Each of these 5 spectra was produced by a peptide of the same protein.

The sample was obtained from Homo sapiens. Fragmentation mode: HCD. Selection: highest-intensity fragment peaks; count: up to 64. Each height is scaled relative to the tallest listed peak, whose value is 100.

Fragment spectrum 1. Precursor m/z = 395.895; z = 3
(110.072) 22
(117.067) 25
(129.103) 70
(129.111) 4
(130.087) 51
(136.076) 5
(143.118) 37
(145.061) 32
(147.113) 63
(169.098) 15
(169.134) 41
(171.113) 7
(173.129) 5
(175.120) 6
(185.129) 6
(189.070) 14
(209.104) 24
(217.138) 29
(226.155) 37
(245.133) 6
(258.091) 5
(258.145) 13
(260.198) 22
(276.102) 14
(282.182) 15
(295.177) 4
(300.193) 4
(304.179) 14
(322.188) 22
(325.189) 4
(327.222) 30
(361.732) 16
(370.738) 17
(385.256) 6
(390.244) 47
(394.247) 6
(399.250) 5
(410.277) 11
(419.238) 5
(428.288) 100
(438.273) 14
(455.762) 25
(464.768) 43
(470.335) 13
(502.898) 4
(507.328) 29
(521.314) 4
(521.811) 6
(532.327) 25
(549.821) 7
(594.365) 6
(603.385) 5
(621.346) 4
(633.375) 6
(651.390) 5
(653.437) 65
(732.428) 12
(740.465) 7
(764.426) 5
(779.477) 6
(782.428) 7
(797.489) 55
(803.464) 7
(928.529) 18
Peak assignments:
117.067 a2
129.103 y1-H2O
130.087 y1-NH3
143.118 internal GI-CO
145.061 b2
147.113 y1
169.098 internal PA
171.113 internal GI
185.129 internal AI
189.070 internal MG
217.138 internal IM-CO
226.155 internal PK
245.133 internal IM
258.091 internal MGS-H2O
258.145 b3
260.198 y2
276.102 internal MGS
282.182 internal PAI
327.222 y6^2+
361.732 y7-H2O^2+
370.738 y7^2+
390.244 y8-H2O^2+
394.247 internal PKPA
399.250 y8^2+
410.277 y4-H2O
428.288 y4
455.762 y9-H2O^2+
464.768 y9^2+
507.328 internal PKPAI
521.314 y10^2+
549.821 y11^2+
653.437 y6
740.465 y7
779.477 y8-H2O
797.489 y8
928.529 y9
Proposed peptide: SGIMGSPKPAIK
Confidence in the match: near certain
Next best: none close

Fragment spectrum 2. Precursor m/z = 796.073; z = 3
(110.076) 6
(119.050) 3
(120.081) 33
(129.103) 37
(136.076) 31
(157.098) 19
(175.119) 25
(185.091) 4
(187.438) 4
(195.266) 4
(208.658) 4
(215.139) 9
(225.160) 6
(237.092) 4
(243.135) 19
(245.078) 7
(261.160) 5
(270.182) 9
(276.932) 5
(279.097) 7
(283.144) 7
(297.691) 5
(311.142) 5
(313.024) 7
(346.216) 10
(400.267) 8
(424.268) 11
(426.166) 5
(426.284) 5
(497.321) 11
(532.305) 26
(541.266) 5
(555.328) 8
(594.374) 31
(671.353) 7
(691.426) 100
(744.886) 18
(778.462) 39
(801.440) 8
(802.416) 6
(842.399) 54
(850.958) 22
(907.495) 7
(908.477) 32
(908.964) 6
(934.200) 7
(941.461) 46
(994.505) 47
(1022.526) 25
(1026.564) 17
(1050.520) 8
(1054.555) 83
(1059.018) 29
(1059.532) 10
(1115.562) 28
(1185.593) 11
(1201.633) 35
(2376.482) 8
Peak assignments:
120.081 imm(F)
129.103 y1-H2O
136.076 imm(Y)
157.098 internal GV
185.091 internal SP
215.139 internal LE-CO
243.135 internal LE
245.078 internal DE
261.160 internal LF
270.182 internal GVL
279.097 internal YD
283.144 internal FY-CO
297.691 y5^2+
311.142 internal FY
346.216 y6^2+
400.267 y3
426.166 internal FYD
426.284 b4
497.321 y4
555.328 b5
594.374 y5
691.426 y6
778.462 y7
842.399 b8
907.495 y8
941.461 b9
1022.526 y9
1026.564 a10
1054.555 b10
1115.562 y20^2+
1185.593 y10
1201.633 b11
Proposed peptide: RGVLEGDDVLFYDESPPPRPK
Confidence in the match: near certain
Next best: none close

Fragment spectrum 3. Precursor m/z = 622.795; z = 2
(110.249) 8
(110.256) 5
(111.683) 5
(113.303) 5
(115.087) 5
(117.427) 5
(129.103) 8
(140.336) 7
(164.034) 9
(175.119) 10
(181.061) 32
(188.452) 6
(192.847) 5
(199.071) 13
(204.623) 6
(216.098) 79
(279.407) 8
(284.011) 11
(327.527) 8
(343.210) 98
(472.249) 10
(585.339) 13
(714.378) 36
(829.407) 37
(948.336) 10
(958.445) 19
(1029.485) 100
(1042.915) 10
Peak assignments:
175.119 y1
199.071 b2-NH3
216.098 b2
343.210 y3
472.249 y4
585.339 y5
714.378 y6
829.407 y7
958.445 y8
1029.485 y9
Proposed peptide: SQAEDELEPAR
Confidence in the match: near certain
Next best: none close

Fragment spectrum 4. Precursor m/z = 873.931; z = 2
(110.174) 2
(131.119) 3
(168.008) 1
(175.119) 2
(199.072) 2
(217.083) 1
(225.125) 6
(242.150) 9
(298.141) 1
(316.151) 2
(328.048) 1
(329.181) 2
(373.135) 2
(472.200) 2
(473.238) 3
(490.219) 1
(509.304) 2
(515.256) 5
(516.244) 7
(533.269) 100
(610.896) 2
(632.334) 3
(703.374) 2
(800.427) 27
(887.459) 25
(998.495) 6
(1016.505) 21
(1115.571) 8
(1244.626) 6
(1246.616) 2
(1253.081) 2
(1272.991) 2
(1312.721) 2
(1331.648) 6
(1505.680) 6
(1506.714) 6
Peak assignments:
175.119 y1
199.072 internal SE-H2O
217.083 internal SE
225.125 b2-NH3
242.150 b2
298.141 internal SEV-H2O
316.151 internal SEV
329.181 b3
515.256 y5-H2O
516.244 y5-NH3
533.269 y5
632.334 y6
703.374 y7
800.427 y8
887.459 y9
998.495 y10-H2O
1016.505 y10
1115.571 y11
1331.648 y13
Proposed peptide: LQSSSEVESPAVPSSSR
Confidence in the match: near certain
Next best: none close

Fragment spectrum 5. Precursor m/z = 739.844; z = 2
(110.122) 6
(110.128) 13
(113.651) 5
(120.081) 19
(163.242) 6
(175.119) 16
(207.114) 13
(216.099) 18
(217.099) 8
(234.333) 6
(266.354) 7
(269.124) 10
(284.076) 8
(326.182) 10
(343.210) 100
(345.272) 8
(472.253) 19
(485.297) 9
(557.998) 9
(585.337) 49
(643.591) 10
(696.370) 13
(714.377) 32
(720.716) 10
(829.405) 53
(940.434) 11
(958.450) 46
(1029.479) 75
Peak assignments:
120.081 imm(F)
175.119 y1
207.114 a2
216.099 internal SQ
217.099 b2-H2O
326.182 y3-NH3
343.210 y3
472.253 y4
585.337 y5
696.370 y6-H2O
714.377 y6
829.405 y7
940.434 y8-H2O
958.450 y8
1029.479 y9
Proposed peptide: FSSQAEDELEPAR
Confidence in the match: near certain
Next best: none close

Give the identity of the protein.
Protein MCM10 homolog (MCM10, Q7L590).

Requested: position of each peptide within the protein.
SGIMGSPKPAIK (543-554), LQSSSEVESPAVPSSSR (585-601), RGVLEGDDVLFYDESPPPRPK (630-650), FSSQAEDELEPAR (704-716), SQAEDELEPAR (706-716).

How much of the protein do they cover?
Covered residues: 63/875 (7%).